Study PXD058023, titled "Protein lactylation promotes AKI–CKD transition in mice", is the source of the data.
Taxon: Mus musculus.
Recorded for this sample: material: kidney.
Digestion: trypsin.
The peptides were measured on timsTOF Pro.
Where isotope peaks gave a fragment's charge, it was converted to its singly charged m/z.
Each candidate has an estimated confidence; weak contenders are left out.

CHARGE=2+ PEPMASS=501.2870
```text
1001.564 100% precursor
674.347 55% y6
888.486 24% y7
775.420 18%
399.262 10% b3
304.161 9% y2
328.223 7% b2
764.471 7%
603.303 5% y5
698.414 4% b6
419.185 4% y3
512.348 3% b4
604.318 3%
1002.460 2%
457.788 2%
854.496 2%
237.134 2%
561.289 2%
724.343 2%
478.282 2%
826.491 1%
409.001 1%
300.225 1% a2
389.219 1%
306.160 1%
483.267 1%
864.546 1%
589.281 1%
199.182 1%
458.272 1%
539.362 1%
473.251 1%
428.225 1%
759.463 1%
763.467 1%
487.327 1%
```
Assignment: IK[hydroxyisobutyryl]ALADER
Confidence in the match: fairly high
Modifications: hydroxyisobutyrylation on K2 | Monoisotopic mass: 1000.5553 Da | Matched intensity: 79% | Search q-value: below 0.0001 | Stretches of unproven order: E7-R8